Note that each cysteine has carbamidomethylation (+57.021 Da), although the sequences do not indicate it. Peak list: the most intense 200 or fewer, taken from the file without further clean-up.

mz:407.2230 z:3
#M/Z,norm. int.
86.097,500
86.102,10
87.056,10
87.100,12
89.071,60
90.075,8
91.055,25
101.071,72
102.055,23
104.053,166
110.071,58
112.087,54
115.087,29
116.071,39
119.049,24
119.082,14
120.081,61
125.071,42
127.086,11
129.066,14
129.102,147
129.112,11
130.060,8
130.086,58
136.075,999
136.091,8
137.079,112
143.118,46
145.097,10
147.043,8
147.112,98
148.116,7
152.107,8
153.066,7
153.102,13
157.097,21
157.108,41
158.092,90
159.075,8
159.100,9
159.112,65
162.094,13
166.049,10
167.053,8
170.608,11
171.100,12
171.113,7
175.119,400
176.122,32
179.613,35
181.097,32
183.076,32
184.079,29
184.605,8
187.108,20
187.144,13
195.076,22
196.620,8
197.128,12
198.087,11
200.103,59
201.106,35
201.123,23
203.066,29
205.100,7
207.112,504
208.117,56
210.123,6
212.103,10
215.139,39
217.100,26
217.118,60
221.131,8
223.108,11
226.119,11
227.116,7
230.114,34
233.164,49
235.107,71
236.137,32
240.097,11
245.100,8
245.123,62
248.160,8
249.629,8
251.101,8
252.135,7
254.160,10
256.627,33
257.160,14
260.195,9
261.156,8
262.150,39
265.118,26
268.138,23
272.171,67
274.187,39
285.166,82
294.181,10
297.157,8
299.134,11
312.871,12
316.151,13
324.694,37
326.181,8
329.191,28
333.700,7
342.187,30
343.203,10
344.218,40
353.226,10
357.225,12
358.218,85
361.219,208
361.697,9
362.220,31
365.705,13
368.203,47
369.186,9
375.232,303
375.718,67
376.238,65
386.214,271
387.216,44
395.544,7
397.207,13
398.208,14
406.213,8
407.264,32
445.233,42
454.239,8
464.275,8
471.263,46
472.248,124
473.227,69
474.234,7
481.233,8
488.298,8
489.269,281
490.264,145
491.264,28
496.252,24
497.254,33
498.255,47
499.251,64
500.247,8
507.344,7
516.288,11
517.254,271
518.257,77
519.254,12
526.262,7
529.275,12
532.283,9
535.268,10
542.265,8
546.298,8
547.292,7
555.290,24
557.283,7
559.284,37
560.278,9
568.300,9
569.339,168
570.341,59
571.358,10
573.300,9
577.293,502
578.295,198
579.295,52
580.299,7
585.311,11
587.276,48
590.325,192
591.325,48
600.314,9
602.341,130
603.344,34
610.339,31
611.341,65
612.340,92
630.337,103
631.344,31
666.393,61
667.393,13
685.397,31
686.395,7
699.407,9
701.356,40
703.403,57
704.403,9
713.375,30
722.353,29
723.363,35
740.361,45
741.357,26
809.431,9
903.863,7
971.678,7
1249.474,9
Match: RQTMLTQSVR
How sure: 99%
Modified residues: none
Elemental formula: C49H90N18O16S
Explained intensity: 33%
Bond coverage: 8 of 9
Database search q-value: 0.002
Measured neutral mass: 1218.647 Da
Peptide ends: one end was not made by the enzyme
Assignments:
86.10 imm(L/I)
87.10 imm(L/I) iso1
101.07 imm(Q)
104.05 imm(M)
112.09 imm(R-NH3)
129.11 a1
157.11 y1-H2O
158.09 y1-NH3
175.12 y1
176.12 y1 iso1
184.61 b3-H2O^2
236.14 y4-H2O^2
257.16 y2-NH3
268.14 b2-NH3
274.19 y2
285.17 b2
358.22 a3
361.22 y3
362.22 y3 iso1
368.20 b3-H2O
369.19 b3-NH3
386.21 b3
387.22 b3 iso1
471.26 y4-H2O
472.25 y4-NH3
474.23 QTML internal
517.25 b4
518.26 b4 iso1
532.28 y9^2
573.30 y5-NH3
590.33 y5
591.33 y5 iso1
602.34 a5
603.34 a5 iso1
630.34 b5
631.34 b5 iso1
685.40 y6-H2O
686.40 y6-H2O iso1
703.40 y6
704.40 y6 iso1
713.38 b6-H2O

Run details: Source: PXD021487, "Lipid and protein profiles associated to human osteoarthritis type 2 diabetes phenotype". Sample species: Homo sapiens. Sample details: material: cartilage tissue; clinical group: osteoarthritis; extract: tryptic peptide digest. The proteins underwent trypsin digestion. Acquisition details: instrument Q Exactive, fragmentation HCD.